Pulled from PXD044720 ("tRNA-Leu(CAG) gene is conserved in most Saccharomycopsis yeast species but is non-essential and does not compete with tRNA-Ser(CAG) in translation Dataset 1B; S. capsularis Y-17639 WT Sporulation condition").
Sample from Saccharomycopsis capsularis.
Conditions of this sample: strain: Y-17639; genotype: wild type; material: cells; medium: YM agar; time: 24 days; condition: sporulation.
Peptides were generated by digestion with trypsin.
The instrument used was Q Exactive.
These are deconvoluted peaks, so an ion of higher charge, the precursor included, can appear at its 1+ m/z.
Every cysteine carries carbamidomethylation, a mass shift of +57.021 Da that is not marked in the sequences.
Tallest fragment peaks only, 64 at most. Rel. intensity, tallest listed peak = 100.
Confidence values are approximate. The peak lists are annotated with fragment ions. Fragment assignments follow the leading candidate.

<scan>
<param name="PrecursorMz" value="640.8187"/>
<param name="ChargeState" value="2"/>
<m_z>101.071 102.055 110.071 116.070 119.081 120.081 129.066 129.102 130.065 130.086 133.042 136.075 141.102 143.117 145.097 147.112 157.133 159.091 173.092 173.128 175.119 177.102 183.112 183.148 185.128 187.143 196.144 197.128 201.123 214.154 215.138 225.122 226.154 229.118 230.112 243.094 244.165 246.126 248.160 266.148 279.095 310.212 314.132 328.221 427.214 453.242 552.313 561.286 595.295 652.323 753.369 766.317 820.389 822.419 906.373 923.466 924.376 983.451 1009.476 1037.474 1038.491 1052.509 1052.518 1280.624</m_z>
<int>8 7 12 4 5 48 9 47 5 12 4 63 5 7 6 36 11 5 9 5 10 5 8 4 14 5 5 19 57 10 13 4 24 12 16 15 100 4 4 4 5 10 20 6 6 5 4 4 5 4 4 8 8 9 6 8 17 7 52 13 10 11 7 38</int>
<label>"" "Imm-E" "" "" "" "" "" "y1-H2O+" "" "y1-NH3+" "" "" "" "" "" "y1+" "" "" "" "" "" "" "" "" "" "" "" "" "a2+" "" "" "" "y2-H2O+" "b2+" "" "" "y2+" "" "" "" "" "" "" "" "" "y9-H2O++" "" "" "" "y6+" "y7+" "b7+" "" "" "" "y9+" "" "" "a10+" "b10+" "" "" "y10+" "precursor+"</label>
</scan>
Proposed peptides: {"DIEGLTDATVPK with a sodium ion in place of a proton (+21.982 Da); the site is not settled": "probable"}
Neutral mass: 1279.623 Da